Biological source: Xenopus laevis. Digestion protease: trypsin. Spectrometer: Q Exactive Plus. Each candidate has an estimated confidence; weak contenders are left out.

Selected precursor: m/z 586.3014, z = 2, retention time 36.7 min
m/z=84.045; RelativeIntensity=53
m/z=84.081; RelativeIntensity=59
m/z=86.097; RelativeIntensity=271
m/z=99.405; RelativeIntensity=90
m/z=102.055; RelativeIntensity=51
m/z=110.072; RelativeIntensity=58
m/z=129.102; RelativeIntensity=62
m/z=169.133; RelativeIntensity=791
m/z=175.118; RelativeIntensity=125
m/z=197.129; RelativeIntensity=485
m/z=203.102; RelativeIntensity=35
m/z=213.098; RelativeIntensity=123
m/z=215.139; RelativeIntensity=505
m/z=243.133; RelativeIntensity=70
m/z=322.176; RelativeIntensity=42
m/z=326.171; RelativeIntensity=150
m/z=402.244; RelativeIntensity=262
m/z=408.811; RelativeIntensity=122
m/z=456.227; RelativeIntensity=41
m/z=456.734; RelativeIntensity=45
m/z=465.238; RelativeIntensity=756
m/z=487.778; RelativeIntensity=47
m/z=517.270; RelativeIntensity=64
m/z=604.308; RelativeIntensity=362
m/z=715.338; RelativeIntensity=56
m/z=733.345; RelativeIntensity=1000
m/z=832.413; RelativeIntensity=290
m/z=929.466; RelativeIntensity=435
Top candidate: ELPVESDGAVR
ID confidence: 99%
Calculated monoisotopic mass: 1170.5881 Da
Explained intensity: 90%
Cleavages seen: 7 of 10
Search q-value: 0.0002
Protein's organism: Xenopus laevis
Neutral mass: 1170.588 Da
Fragment matches: E-H2O immonium = 84.045; L/I immonium = 86.097; a1 = 102.055; PV-CO internal = 169.133; y1 = 175.118; PV internal = 197.129; a2 = 215.139; b2 = 243.133; b3-H2O = 322.176; PVE internal = 326.171; y4 = 402.244; y9-H2O 2+ = 456.227; y9 2+ = 465.238; y5 = 517.270; y6 = 604.308; y7-H2O = 715.338; y7 = 733.345; y8 = 832.413; y9 = 929.466